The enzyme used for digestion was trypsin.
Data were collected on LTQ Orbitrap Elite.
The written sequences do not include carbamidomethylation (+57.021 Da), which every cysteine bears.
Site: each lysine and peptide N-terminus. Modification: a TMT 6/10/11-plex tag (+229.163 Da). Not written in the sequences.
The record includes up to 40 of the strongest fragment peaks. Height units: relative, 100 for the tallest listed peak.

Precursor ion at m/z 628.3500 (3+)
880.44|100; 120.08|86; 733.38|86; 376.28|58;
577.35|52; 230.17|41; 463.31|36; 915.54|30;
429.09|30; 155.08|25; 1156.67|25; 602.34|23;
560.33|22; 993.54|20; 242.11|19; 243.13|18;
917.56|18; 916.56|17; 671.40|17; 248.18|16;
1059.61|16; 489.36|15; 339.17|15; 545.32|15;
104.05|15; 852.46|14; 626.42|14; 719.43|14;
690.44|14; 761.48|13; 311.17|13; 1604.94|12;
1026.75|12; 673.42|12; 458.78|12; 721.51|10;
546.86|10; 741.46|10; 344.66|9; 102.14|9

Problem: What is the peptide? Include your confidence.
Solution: VTDGMFLEALNSK (firm, 99%)

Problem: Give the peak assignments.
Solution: 880.44 b6; 120.08 imm. F; 733.38 b5; 376.28 y1; 577.35 y3; 230.17 whole tag; 463.31 y2; 602.34 b4; 560.33 y3-NH3; 993.54 b7; 243.13 int. LE; 545.32 b3; 104.05 imm. M; 690.44 y4; 761.48 y5; 673.42 y4-NH3